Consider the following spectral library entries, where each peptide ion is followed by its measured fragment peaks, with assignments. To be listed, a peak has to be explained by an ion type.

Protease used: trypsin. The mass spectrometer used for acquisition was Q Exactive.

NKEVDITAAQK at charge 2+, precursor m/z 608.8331
m_z 101.07, intensity 8, ion imm(Q);
m_z 129.10, intensity 100, ion y1-H2O+;
m_z 130.09, intensity 15, ion y1-NH3+;
m_z 147.11, intensity 23, ion y1+;
m_z 173.09, intensity 7, ion internal-TA;
m_z 200.10, intensity 6, ion internal-AQ;
m_z 215.14, intensity 3, ion internal-IT;
m_z 225.14, intensity 5, ion b2-H2O+;
m_z 226.12, intensity 30, ion b2-NH3+;
m_z 243.15, intensity 19, ion b2+;
m_z 244.13, intensity 4, ion internal-TAA;
m_z 257.16, intensity 12, ion y2-H2O+;
m_z 258.14, intensity 33, ion y2-NH3+;
m_z 275.17, intensity 13, ion y2+;
m_z 312.15, intensity 6, ion internal-DIT-H2O;
m_z 326.13, intensity 4, ion internal-EVD-H2O;
m_z 329.18, intensity 3, ion y3-NH3+;
m_z 330.17, intensity 4, ion internal-DIT;
m_z 344.15, intensity 6, ion internal-EVD;
m_z 346.21, intensity 21, ion y3+;
m_z 354.18, intensity 9, ion b3-H2O+;
m_z 355.16, intensity 10, ion b3-NH3+;
m_z 357.21, intensity 3, ion internal-KEV;
m_z 372.19, intensity 26, ion b3+;
m_z 401.20, intensity 3, ion internal-DITA;
m_z 417.25, intensity 17, ion y4+;
m_z 454.23, intensity 3, ion b4-NH3+;
m_z 471.26, intensity 3, ion b4+;
m_z 472.24, intensity 7, ion internal-KEVD;
m_z 518.29, intensity 21, ion y5+;
m_z 586.28, intensity 3, ion b5+;
m_z 631.38, intensity 14, ion y6+;
m_z 746.41, intensity 19, ion y7+;
m_z 845.47, intensity 27, ion y8+;
m_z 956.50, intensity 6, ion y9-H2O+;
m_z 974.52, intensity 31, ion y9+
Confidence in the match: 0.99

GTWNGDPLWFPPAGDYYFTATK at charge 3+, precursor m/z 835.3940
m_z 120.08, intensity 98, ion imm(F);
m_z 129.10, intensity 18, ion y1-H2O+;
m_z 130.09, intensity 12, ion y1-NH3+;
m_z 136.08, intensity 23, ion imm(Y);
m_z 141.10, intensity 12, ion internal-PA-CO;
m_z 147.11, intensity 16, ion y1+;
m_z 159.09, intensity 100, ion imm(W);
m_z 167.12, intensity 3, ion internal-PP-CO;
m_z 169.10, intensity 9, ion internal-PA;
m_z 183.15, intensity 18, ion internal-PL-CO;
m_z 195.11, intensity 3, ion internal-PP;
m_z 211.14, intensity 19, ion internal-PL;
m_z 217.13, intensity 8, ion internal-FP-CO;
m_z 226.12, intensity 3, ion internal-PAG;
m_z 245.13, intensity 3, ion internal-FP;
m_z 248.16, intensity 17, ion y2+;
m_z 266.15, intensity 4, ion internal-PPA;
m_z 319.20, intensity 6, ion y3+;
m_z 327.14, intensity 4, ion b3-H2O+;
m_z 341.15, intensity 15, ion internal-PAGD;
m_z 397.23, intensity 15, ion internal-PLW;
m_z 420.25, intensity 11, ion y4+;
m_z 438.20, intensity 13, ion internal-PPAGD;
m_z 504.21, intensity 5, ion internal-PAGDY;
m_z 544.29, intensity 3, ion internal-PLWF;
m_z 567.31, intensity 9, ion y5+;
m_z 601.26, intensity 3, ion internal-PPAGDY;
m_z 667.28, intensity 4, ion internal-PAGDYY;
m_z 841.38, intensity 12, ion b8+;
m_z 893.44, intensity 7, ion y7+;
m_z 1027.46, intensity 4, ion b9+;
m_z 1136.53, intensity 8, ion y10+;
m_z 1233.58, intensity 64, ion y11+;
m_z 1312.63, intensity 6, ion y12-H2O+;
m_z 1330.63, intensity 100, ion y12+
Confidence in the match: 0.99

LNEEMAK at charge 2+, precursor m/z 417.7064
m_z 102.06, intensity 28, ion imm(E);
m_z 104.05, intensity 33, ion imm(M);
m_z 129.10, intensity 100, ion y1-H2O+;
m_z 130.09, intensity 50, ion y1-NH3+;
m_z 147.11, intensity 73, ion y1+;
m_z 200.14, intensity 23, ion a2+;
m_z 201.12, intensity 9, ion y2-NH3+;
m_z 211.11, intensity 26, ion b2-NH3+;
m_z 218.15, intensity 81, ion y2+;
m_z 228.14, intensity 17, ion b2+;
m_z 349.19, intensity 63, ion y3+;
m_z 355.12, intensity 7, ion internal-NEE-H2O;
m_z 372.12, intensity 16, ion internal-EEM-H2O;
m_z 373.14, intensity 81, ion internal-NEE;
m_z 390.13, intensity 14, ion internal-EEM;
m_z 460.22, intensity 19, ion y4-H2O+;
m_z 478.23, intensity 25, ion y4+;
m_z 504.18, intensity 12, ion internal-NEEM;
m_z 589.27, intensity 19, ion y5-H2O+;
m_z 607.28, intensity 45, ion y5+;
m_z 704.29, intensity 39, ion y6-NH3+;
m_z 721.32, intensity 62, ion y6+
Confidence in the match: 0.99

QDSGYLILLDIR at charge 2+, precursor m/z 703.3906
m_z 101.07, intensity 8, ion a1+;
m_z 136.08, intensity 47, ion imm(Y);
m_z 175.12, intensity 23, ion y1+;
m_z 199.18, intensity 5, ion internal-LI-CO;
m_z 226.08, intensity 11, ion b2-H2O+;
m_z 227.07, intensity 8, ion b2-NH3+;
m_z 227.18, intensity 9, ion internal-LI;
m_z 244.09, intensity 6, ion b2+;
m_z 271.18, intensity 8, ion y2-NH3+;
m_z 288.20, intensity 100, ion y2+;
m_z 308.12, intensity 4, ion internal-SGY;
m_z 313.11, intensity 3, ion b3-H2O+;
m_z 314.10, intensity 3, ion b3-NH3+;
m_z 342.20, intensity 4, ion internal-LLD;
m_z 370.14, intensity 4, ion b4-H2O+;
m_z 371.12, intensity 13, ion b4-NH3+;
m_z 403.23, intensity 5, ion y3+;
m_z 516.32, intensity 5, ion y4+;
m_z 533.20, intensity 4, ion b5-H2O+;
m_z 534.18, intensity 8, ion b5-NH3+;
m_z 629.40, intensity 20, ion y5+;
m_z 646.29, intensity 4, ion b6-H2O+;
m_z 742.48, intensity 26, ion y6+;
m_z 855.57, intensity 25, ion y7+;
m_z 1018.63, intensity 5, ion y8+;
m_z 1075.65, intensity 5, ion y9+;
m_z 1162.68, intensity 15, ion y10+;
m_z 1277.70, intensity 4, ion y11+
Confidence in the match: 0.99